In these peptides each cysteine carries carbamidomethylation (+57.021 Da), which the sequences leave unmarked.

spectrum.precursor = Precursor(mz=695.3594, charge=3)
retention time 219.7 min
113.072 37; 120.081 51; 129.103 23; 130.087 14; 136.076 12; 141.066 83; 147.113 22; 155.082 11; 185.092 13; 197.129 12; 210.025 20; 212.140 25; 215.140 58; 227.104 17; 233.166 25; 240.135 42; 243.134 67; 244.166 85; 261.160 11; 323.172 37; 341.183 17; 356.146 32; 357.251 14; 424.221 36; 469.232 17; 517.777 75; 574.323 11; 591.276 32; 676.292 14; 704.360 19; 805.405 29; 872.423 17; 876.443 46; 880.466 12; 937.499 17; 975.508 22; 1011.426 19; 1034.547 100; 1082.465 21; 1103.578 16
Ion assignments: y1 +K (147.113), y6 (591.276), y7 +I (704.360), y8 +T (805.405), y9 +A (876.443), y10 +V (975.508), y11 +Q (1103.578), b1 +[+43.0058]-P (141.066), b2 +V (240.135), b3 +T (341.183), y1-H2O (129.103), y1-NH3 (130.087), b3-H2O (323.172), b4-H2O (424.221), a1 (113.072), a2 (212.140), internal PEE (356.146), internal PEEI (469.232)
Candidates, best first:
* [+43.0058]-PVTTPEEIAQVATISANGDK | 99%
Modified residues: carbamylation on the N-terminus
Elemental formula: C88H146N24O34
Monoisotopic mass: 2083.0433 Da
From protein: 60 kDa heat shock protein, mitochondrial (HSPD1, P10809)
Protein positions: 161-180

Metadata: Source species: Homo sapiens. Experimental condition: material: cell line; strain: IGROV1. Proteolytic enzyme: trypsin. The peptide ions were fragmented by HCD.